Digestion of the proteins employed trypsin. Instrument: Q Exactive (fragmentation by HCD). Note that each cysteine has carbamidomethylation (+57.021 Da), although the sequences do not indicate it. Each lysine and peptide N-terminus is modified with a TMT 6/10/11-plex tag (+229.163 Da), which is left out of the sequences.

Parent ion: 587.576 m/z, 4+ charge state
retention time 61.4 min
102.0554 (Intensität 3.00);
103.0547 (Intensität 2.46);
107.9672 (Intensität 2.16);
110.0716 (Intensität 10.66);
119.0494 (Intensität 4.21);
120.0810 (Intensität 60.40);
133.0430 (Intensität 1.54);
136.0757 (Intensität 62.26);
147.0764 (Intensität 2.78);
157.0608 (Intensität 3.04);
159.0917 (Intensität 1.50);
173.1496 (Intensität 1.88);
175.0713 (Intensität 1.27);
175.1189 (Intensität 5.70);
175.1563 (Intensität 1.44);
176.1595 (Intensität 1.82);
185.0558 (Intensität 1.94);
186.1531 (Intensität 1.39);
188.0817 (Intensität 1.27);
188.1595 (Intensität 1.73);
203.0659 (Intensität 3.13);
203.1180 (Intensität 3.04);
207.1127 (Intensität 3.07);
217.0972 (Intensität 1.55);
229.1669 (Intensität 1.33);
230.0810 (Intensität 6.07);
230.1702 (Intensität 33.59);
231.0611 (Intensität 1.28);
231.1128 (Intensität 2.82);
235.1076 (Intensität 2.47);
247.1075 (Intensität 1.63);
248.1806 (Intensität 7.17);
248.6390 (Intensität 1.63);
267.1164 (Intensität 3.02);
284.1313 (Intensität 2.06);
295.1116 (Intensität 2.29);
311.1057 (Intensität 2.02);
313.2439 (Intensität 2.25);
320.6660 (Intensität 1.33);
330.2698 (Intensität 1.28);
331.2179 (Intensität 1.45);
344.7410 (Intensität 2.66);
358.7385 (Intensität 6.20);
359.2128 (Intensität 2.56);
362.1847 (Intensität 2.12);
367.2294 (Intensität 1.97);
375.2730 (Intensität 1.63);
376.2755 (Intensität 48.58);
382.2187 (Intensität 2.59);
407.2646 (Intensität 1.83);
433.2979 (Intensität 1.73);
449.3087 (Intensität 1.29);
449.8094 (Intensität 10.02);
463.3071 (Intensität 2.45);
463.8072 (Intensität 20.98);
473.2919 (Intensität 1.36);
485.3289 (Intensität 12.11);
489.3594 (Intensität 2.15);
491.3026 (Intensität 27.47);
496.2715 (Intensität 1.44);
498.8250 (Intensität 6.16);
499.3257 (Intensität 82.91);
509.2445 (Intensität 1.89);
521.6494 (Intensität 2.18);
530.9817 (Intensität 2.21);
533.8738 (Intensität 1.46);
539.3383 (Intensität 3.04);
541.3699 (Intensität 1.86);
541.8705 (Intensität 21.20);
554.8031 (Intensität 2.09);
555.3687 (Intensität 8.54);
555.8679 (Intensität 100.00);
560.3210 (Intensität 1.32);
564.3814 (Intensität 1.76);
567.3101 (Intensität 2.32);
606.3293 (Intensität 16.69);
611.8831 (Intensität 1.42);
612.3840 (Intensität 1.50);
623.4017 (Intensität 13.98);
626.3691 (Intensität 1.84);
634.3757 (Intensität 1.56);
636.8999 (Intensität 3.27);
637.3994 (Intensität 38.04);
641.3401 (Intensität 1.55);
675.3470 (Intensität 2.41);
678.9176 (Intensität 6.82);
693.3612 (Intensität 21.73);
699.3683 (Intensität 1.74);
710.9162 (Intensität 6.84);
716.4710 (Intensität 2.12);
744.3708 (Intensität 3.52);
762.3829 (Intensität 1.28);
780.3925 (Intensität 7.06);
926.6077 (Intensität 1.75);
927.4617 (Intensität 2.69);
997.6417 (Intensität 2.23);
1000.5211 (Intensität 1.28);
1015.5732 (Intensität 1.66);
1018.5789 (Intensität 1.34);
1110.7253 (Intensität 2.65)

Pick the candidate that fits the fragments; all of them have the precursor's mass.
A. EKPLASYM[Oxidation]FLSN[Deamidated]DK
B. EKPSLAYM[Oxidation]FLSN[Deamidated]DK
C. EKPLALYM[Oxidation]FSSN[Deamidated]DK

C - EKPLALYM[Oxidation]FSSN[Deamidated]DK. Tally of matched b and y ions: 12 for A, 8 for B and 18 for C.

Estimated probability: 0.99
Peak annotations: b6++ (555.8679), b5++ (499.3257), Imm-Y (136.0757), Imm-F (120.0810), y1 (376.2755), b7++ (637.3994), whole tag (230.1702), y2 (491.3026), y4 (693.3612), b4++ (463.8072), y3 (606.3293), y5 (780.3925), b8++ (710.9162), b2++ (358.7385), internal SN[Deamidated] (203.0659), internal FS-CO (207.1127), internal SS-H2O (157.0608), internal M[Oxidation]F-CO (267.1164), Imm-E (102.0554), internal SS-CO (147.0764), y6 (927.4617), b6 (1110.7253), b1 (359.2128), internal FS (235.1076), y4-H2O (675.3470), internal M[Oxidation]F (295.1116), b5 (997.6417), b2 (716.4710), internal YM[Oxidation] (311.1057), internal SN[Deamidated]-H2O (185.0558), b3++ (407.2646), b4 (926.6077), internal FS-H2O (217.0972), a1 (331.2179), y2-H2O (473.2919), y5-H2O (762.3829), internal N[Deamidated]D (231.0611), internal SS (175.0713)